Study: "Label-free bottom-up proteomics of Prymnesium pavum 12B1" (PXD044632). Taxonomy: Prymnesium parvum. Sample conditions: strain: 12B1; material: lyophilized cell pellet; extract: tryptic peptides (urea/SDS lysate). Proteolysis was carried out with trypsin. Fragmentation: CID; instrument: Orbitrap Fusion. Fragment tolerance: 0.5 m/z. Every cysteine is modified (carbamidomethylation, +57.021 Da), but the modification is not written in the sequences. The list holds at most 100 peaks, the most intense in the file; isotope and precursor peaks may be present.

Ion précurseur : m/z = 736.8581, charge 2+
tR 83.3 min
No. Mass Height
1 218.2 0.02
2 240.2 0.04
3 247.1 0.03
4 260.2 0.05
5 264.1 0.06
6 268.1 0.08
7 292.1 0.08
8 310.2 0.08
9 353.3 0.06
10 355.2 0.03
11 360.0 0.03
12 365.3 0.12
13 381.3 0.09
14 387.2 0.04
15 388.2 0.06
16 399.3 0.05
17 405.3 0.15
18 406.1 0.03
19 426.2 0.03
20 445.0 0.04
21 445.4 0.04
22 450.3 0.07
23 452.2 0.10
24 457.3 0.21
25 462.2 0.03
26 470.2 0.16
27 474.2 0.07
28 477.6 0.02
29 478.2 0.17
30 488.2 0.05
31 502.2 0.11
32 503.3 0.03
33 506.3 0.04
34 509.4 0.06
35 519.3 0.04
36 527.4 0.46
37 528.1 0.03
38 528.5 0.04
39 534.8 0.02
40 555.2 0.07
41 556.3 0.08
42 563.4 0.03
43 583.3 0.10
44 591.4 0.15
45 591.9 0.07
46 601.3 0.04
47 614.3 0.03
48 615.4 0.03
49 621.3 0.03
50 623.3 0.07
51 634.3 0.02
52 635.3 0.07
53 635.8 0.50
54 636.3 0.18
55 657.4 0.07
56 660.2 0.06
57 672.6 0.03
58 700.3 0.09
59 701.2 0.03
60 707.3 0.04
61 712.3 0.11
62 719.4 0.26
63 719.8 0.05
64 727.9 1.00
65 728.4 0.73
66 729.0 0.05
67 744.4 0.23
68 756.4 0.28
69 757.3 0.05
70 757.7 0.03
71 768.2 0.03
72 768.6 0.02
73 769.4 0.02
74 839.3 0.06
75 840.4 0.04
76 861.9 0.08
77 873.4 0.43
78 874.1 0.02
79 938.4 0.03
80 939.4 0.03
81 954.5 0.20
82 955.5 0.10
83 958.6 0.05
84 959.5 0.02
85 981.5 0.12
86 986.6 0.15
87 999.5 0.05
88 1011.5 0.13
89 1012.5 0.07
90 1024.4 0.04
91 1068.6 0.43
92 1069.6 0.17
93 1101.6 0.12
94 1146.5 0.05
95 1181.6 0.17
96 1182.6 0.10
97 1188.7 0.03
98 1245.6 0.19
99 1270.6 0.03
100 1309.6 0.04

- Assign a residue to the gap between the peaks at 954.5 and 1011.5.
  The gap amounts to 57.0; the matching residue is glycine (G) at residue mass 57.0.

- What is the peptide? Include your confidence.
  1. QYIGGPTPMYFAK (very strong, 99%)

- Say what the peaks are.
  m/z 727.9: parent-H2O(2+)
m/z 1068.6: y10
m/z 756.4: y6
m/z 954.5: y8
m/z 1181.6: y11
m/z 478.2: y8(2+)
m/z 1069.6: y10 isotope
m/z 405.3: b3
m/z 591.4: y11(2+)
m/z 1011.5: y9
m/z 365.3: y3
m/z 502.2: b5-NH3
m/z 955.5: y8 isotope
m/z 1182.6: y11 isotope
m/z 700.3: b7-NH3
m/z 292.1: b2
m/z 1012.5: y9 isotope
m/z 388.2: b3-NH3
m/z 264.1: a2
m/z 757.3: y6 isotope
m/z 1309.6: b12-NH3
m/z 519.3: b5
m/z 445.4: b4-NH3
m/z 506.3: y9(2+)
m/z 387.2: b3-H2O
m/z 701.2: b7-NH3 isotope
m/z 462.2: b4
m/z 503.3: b5-NH3 isotope
m/z 406.1: b3 isotope
m/z 534.8: y10(2+)
m/z 218.2: y2

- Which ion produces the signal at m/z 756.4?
  The peak at m/z 756.4 comes from y6, that is, the last 6 residues (PMYFAK), charge 1+.

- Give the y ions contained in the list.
  y2, y3, y6, y8, y9, y10 and y11.

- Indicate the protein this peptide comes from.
  Tryptophan synthase (AB1Y20_005804, A0AB34J0V0), residues 349 to 361.

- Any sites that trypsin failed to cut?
  None present.